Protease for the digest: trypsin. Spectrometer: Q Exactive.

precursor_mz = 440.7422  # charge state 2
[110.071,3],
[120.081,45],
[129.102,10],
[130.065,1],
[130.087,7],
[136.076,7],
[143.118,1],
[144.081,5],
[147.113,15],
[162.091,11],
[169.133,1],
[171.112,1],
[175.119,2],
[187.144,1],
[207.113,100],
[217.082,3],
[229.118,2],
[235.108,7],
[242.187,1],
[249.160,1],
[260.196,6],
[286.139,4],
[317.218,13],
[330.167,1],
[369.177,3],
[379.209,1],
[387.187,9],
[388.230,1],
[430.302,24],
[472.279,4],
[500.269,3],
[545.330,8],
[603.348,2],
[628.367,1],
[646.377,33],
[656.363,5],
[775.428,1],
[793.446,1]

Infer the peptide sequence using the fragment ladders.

With a charge of 2+, the precursor at m/z 440.7422 amounts to 879.470 Da as a neutral molecule.

y ions read from the C-terminal end; the starting point is water plus a proton (19.018):
y1 147.113: +128.095 = K
y2 260.196: +113.083 = L/I
y3 317.218: +57.022 = G
y4 430.302: +113.084 = L/I
y5 545.330: +115.028 = D
y6 646.377: +101.047 = T
y7 793.446: +147.069 = F
From: last y ion; to: whole peptide (MH+); difference: 87.03 = S

The peptide matched here is SFTDLGLK; its mass is calculated as 879.470 Da. Telling L from I takes more than these masses.

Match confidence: confident
Peak labels: 120.081: Imm-F; 129.102: y1-H2O; 130.087: y1-NH3; 143.118: int. LG-CO; 147.113: y1; 171.112: int. LG; 207.113: a2; 217.082: int. TD; 229.118: int. DL; 235.108: b2; 242.187: y2-H2O; 260.196: y2; 286.139: int. DLG; 317.218: y3; 330.167: int. TDL; 387.187: int. TDLG; 430.302: y4; 545.330: y5; 628.367: y6-H2O; 646.377: y6; 775.428: y7-H2O; 793.446: y7